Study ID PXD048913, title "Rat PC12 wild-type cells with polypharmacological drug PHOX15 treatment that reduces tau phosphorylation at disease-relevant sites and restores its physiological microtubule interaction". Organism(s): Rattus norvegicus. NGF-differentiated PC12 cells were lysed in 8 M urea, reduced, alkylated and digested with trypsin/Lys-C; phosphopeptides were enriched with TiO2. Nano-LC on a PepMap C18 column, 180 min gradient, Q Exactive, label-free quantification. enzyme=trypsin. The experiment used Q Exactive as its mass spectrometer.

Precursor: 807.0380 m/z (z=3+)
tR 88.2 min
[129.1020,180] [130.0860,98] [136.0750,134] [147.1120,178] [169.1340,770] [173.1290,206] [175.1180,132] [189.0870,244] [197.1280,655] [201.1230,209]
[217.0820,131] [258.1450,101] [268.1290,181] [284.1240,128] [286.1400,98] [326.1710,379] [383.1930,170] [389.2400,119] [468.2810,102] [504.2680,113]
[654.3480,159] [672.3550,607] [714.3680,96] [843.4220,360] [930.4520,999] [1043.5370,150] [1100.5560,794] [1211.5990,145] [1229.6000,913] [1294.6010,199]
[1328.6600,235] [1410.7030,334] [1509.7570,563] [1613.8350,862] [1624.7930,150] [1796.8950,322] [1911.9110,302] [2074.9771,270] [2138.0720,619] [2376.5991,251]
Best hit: SEQYDTADVPTYEEVTPYRR [0.90]
Modifications: none
Calculated mass: 2418.0975 Da
Mass error: -2.2 ppm
Bonds covered: 8 of 19
Source protein: MAGUK p55 subfamily member 7 (Mpp7, Q5U2Y3)
Position in protein: 343-362
Taxon: Rattus norvegicus
Observed mass: 2418.092 Da
Residues whose order the peaks leave open: S1-E2, T6-A7, P10-R19
Assigned peaks:
136.0750  imm Y
175.1180  y1
189.0870  a2
217.0820  b2
383.1930  int. ADVP
1410.7030  y11
1509.7570  y12
1624.7930  y13
1796.8950  y15
1911.9110  y16
2074.9771  y17
Looks chimeric with: TSPVEGLSGNPADLEK, 2+, precursor 807.40. Ions: y1 147.1120, b3 286.1400, y3 389.2400, y4 504.2680, y6 672.3550, y8 843.4220, y9 930.4520, y10 1043.5370, y11 1100.5560, y12 1229.6000